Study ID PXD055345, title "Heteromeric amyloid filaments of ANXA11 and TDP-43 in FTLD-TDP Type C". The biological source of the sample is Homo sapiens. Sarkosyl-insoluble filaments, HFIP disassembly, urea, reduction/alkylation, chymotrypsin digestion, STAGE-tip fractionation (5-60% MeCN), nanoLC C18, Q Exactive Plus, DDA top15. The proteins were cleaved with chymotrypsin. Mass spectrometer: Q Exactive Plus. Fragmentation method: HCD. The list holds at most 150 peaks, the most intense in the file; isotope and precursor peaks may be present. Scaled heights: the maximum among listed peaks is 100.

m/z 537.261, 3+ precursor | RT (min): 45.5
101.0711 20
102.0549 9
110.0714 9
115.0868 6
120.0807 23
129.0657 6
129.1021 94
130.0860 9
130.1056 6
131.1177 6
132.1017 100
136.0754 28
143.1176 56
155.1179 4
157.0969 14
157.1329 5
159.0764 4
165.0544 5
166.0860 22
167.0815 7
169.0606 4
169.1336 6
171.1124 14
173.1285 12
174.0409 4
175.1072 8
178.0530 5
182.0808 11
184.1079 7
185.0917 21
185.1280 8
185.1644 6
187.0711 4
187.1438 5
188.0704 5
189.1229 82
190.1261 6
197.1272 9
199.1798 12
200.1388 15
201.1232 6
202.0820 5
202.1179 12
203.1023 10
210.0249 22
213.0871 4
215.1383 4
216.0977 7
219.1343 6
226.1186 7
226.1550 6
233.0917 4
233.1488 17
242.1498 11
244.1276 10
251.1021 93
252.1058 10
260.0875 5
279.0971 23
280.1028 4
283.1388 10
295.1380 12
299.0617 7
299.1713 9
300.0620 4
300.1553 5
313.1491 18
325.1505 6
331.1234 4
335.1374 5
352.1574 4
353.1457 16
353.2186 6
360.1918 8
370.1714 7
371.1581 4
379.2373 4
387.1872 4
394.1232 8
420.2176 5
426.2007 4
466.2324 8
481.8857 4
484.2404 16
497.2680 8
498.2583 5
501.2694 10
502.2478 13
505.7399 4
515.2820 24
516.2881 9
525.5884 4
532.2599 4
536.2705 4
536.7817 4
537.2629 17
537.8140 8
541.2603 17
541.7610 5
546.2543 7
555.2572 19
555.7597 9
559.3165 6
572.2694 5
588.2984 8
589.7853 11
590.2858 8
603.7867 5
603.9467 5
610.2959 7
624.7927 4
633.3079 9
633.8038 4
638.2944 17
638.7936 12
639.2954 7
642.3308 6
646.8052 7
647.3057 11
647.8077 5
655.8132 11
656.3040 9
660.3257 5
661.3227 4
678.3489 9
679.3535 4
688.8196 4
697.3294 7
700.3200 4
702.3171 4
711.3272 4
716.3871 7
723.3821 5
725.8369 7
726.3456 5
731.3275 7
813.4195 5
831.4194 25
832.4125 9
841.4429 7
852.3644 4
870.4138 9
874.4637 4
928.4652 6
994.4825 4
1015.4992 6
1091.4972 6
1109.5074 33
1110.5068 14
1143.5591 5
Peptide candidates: {"DYDKSKDSGLPSQGL": 0.99}
Modifications: none
Theoretical neutral mass: 1608.7631 Da
Intensity explained: 39%
Bonds covered: 8 of 14
From protein: Disks large homolog 2 (DLG2, Q15700)
Species: Homo sapiens
Observed mass: 1608.761 Da
Residues the ladder does not order: D1-Y2, K4-D7, S8-L10
Fragment matches: {"132.1017": "y1", "189.1229": "y2", "501.2694": "y5", "279.0971": "b2", "394.1232": "b3", "852.3644": "b7", "1109.5074": "b10", "555.2572": "b10++", "603.7867": "b11++", "647.3057": "b12++", "711.3272": "b13++", "171.1124": "y2-H2O", "299.1713": "y3-H2O", "300.1553": "y3-NH3", "387.1872": "y4-NH3", "484.2404": "y5-NH3", "1091.4972": "b10-H2O", "546.2543": "b10-H2O++", "638.2944": "b12-H2O++", "702.3171": "b13-H2O++", "731.3275": "b14-NH3++", "251.1021": "a2", "537.2629": "precursor+++", "260.0875": "int(DSG)", "295.1380": "int(PSQ-H2O)", "313.1491": "int(PSQ)", "370.1714": "int(PSQG)", "101.0711": "immonium Q", "136.0754": "immonium Y", "190.1261": "y2 isotope", "252.1058": "a2 isotope", "280.1028": "b2 isotope", "555.7597": "b10++ isotope", "638.7936": "b12-H2O++ isotope", "639.2954": "b12-H2O++ 2nd isotope", "647.8077": "b12++ isotope", "1110.5068": "b10 isotope"}